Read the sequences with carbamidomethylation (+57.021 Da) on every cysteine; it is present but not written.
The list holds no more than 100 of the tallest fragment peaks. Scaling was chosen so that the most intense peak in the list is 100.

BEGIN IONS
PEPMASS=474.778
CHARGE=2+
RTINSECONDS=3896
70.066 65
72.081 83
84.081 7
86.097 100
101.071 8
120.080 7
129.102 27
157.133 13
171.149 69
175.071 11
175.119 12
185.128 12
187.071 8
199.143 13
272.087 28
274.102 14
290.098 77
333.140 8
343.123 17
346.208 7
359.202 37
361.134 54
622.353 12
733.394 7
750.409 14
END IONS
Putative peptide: VVQYLAQK
Conf.: very likely
Competing matches: -
Mods: none | Elemental formula: C44H73N11O12 | Cleavages seen: 3 of 7 | Taxon: Pseudomonas putida | Order taken from the database: Y4-L5, A6-K8
Peak annotations:
* 72.081 = imm V
* 84.081 = imm K-NH3
* 86.097 = imm L/I
* 101.071 = imm Q
* 129.102 = y1-H2O
* 157.133 = int(LA-CO)
* 171.149 = a2
* 185.128 = int(LA)
* 199.143 = b2
* 346.208 = y3
* 622.353 = y5
* 733.394 = y6-NH3
* 750.409 = y6

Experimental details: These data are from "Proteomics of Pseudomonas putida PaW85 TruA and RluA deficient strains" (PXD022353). In terms of species, the sample is from Pseudomonas putida KT2440. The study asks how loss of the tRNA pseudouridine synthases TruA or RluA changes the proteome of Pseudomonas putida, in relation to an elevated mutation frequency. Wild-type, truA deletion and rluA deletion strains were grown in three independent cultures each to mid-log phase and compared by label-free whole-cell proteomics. Sample conditions: strain: PaW85 (KT2440 isogenic); material: whole cells; genotype: rluA deletion; medium: M9 glucose + casamino acids; time: mid-log phase. Enzymatic digestion was performed using trypsin. Acquisition instrument: LTQ Orbitrap XL.